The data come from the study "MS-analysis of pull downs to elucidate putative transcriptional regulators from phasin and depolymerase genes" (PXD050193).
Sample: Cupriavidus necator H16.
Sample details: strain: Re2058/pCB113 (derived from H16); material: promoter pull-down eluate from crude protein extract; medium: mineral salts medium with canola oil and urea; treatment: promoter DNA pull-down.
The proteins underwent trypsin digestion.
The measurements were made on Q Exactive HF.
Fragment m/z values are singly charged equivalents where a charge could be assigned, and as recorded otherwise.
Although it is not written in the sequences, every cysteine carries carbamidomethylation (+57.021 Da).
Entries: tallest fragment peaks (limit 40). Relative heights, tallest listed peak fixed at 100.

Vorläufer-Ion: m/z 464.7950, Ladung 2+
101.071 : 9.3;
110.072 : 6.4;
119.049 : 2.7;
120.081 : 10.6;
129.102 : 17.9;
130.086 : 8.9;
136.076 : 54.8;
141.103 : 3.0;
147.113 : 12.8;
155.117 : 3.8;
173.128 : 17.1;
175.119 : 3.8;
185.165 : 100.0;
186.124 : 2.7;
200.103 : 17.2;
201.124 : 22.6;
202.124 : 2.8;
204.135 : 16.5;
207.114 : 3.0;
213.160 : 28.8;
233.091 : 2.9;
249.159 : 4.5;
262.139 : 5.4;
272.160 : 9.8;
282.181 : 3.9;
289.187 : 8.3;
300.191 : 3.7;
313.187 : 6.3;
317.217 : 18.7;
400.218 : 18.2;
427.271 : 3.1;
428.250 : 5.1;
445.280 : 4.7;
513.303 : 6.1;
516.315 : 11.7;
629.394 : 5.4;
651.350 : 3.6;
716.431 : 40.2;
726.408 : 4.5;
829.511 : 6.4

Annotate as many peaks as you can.
101.071 immonium Q, 129.102 y1-H2O+, 130.086 y1-NH3+, 147.113 y1+, 173.128 internal LS-CO, 185.165 a2+, 186.124 y2-H2O+, 200.103 internal AQ, 201.124 internal LS, 204.135 y2+, 213.160 b2+, 272.160 internal SLA, 282.181 b3-H2O+, 300.191 b3+, 313.187 internal LAQ, 317.217 y3+, 400.218 internal SLAQ, 428.250 y4-NH3+, 445.280 y4+, 516.315 y5+, 629.394 y6+, 716.431 y7+, 829.511 y8+

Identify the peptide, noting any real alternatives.
#1 VLSLAQIGK | near certain

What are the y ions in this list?
y1, y2, y3, y4, y5, y6, y7 and y8.

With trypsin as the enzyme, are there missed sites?
Count: 0.